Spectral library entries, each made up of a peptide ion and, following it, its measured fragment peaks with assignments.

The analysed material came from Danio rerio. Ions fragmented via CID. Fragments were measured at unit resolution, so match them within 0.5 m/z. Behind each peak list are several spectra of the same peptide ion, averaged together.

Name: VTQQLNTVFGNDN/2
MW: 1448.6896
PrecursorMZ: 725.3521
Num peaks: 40
419.20 236 y4+
457.20 84 b4+
566.20 999 y5+
567.20 327 y5+ isotope
568.20 87
569.80 94
570.40 230 b5+
571.40 86 b5+ isotope
656.00 94
665.40 113 y6+
684.40 316 b6+
685.40 116 b6+ isotope
690.40 136
706.40 93
708.60 93
709.00 96
715.80 93
716.40 479
716.80 481 parent-H2O++
717.40 296
717.80 150
718.40 116
720.00 82
759.20 82
766.40 334 y7+
767.40 185
863.40 92 y8-NH3+
865.60 137
866.60 197 b8-H2O+
867.60 319
868.60 159
880.40 268 y8+
881.40 107 y8+ isotope
884.60 770 b8+
885.60 346 b8+ isotope
886.60 114
1013.60 108 b9-H2O+
1014.60 117 b9-NH3+
1031.60 280 b9+
1032.80 96
Estimated probability: 99%

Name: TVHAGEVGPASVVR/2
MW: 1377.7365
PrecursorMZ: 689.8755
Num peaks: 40
338.20 174 b3+
359.00 150
408.60 137
409.40 147
575.00 224
580.80 186
581.40 134
589.20 516
589.80 999 y12++
590.40 688
591.00 195
591.40 175
595.20 184 b6+
628.60 200
631.60 239
635.40 144
637.60 424
642.20 162
663.80 272
666.40 160 a7+
668.00 132
670.20 267
670.80 138
679.00 236
679.40 167
680.00 151
682.20 164
685.40 627 y7+
686.40 160 y7+ isotope
692.80 180
751.40 185 b8+
752.40 130
784.60 500 y8+
785.40 187 y8+ isotope
913.60 187 y9+
970.60 731 y10+
971.60 287 y10+ isotope
1041.60 318 y11+
1042.60 148 y11+ isotope
1204.60 148 b13+
Estimated probability: 99%

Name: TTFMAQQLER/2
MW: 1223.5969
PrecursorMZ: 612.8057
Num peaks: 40
203.00 160 b2+
304.20 316 y2+
332.20 188 b3-H2O+
417.40 192 y3+
511.80 856 y8++
512.40 519
513.40 142
516.20 129
534.60 269
535.20 214
545.40 318 y4+
546.40 152 y4+ isotope
581.80 302
582.80 140
594.80 252
595.40 231
601.80 224
602.40 184
602.80 331
603.80 332 parent-H2O++
604.40 449
605.00 266
605.40 154
608.00 121
656.40 123 y5-NH3+
673.40 471 y5+
744.40 629 y6+
745.40 277 y6+ isotope
792.40 129
802.00 999
875.40 254 y7+
876.60 218
885.40 130
921.40 134 b8+
922.40 160
1022.60 341 y8+
1023.60 137 y8+ isotope
1024.40 128
1032.80 133
1033.60 129
Estimated probability: 99%

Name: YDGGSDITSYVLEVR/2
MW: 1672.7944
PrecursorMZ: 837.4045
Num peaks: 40
273.80 165 y2+
403.00 292 y3+
403.40 188
516.20 345 y4+
595.00 173 b6+
615.20 413 y5+
616.00 324
698.00 183
698.60 164 y13++
708.00 217 b7+
708.60 154
761.00 160
778.20 314 y6+
779.20 160 y6+ isotope
779.60 184
780.40 160
809.00 153 b8+
818.60 243
819.60 197
820.20 179
827.00 190
827.60 256
828.20 360 parent-H2O++
828.60 324
829.20 278
829.60 373
830.40 252
831.20 590
865.20 483 y7+
866.40 175
930.00 186
966.40 999 y8+
967.40 376 y8+ isotope
968.20 252
1041.20 196 b10-H2O+
1079.60 202 y9+
1080.40 184
1194.40 169 y10+
1400.60 180 b13+
1499.40 165 b14+
Estimated probability: 99%